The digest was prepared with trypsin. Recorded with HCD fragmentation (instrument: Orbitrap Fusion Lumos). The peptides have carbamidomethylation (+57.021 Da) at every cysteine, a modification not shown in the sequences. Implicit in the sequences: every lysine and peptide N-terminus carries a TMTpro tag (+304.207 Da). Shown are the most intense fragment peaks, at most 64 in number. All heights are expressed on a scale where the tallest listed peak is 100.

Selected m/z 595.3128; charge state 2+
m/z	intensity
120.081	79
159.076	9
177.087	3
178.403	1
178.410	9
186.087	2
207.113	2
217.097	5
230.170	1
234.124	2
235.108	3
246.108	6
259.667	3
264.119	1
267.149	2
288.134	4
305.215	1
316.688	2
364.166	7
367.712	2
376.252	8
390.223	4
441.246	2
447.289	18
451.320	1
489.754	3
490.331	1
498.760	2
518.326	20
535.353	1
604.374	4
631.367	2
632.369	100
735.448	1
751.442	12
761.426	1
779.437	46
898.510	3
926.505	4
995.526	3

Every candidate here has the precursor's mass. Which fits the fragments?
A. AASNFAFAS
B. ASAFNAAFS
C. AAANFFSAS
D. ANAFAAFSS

C

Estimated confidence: 0.99
Explained peaks: 120.081 is F immonium | 159.076 is y2-H2O | 177.087 is y2 | 186.087 is AN internal | 207.113 is FS-CO internal | 217.097 is FS-H2O internal | 235.108 is FS internal | 246.108 is y3-H2O | 264.119 is y3 | 305.215 is cleaved tag | 376.252 is b1 | 447.289 is b2 | 490.331 is a3 | 518.326 is b3 | 604.374 is a4 | 632.369 is b4 | 751.442 is a5 | 761.426 is b5-H2O | 779.437 is b5 | 898.510 is a6 | 926.505 is b6 | 995.526 is b7-H2O